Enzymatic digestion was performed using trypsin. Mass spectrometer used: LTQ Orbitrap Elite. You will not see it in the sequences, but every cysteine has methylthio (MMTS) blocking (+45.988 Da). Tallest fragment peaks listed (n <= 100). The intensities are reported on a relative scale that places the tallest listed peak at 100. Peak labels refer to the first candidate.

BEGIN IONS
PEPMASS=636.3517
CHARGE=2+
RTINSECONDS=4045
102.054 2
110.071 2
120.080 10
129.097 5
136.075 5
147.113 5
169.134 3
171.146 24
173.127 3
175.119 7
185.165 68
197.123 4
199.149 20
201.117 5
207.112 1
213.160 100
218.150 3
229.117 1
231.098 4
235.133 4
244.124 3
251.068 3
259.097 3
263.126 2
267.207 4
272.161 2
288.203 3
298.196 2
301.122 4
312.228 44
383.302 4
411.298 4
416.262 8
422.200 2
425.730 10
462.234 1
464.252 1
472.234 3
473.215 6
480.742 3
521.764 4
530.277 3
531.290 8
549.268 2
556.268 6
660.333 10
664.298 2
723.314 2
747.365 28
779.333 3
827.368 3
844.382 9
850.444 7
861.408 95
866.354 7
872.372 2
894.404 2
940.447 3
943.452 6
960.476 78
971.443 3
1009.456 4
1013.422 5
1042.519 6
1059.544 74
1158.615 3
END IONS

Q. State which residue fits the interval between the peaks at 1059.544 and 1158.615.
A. Observed 99.071, residue mass 99.068, matched to valine (V).

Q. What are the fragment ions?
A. y1 = 175.119, y2 = 288.203, y3 = 416.262, y4 = 531.290, y5 = 660.333, y6 = 747.365, y7 = 861.408, y8 = 960.476, y8²⁺ = 480.742, y9 = 1059.544, y9²⁺ = 530.277, y10 = 1158.615, b2 = 213.160, b3 = 312.228, b4 = 411.298, y7-NH3 = 844.382, y7-H2O²⁺ = 422.200, y8-NH3 = 943.452, y9-NH3 = 1042.519, y9-NH3²⁺ = 521.764, a2 = 185.165, a4 = 383.302, imm. E = 102.054

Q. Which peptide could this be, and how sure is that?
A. LVVVNSEDQLR
Confidence in the match: high

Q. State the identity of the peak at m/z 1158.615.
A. That peak, m/z 1158.615, is y10: the last 10 residues (VVVNSEDQLR), charge 1+.

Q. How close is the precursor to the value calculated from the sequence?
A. With a calculated m/z of 636.3513, the error comes to +0.6 ppm.

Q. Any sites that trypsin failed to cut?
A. No.

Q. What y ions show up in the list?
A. y1, y2, y3, y4, y5, y6, y7, y8, y9 and y10.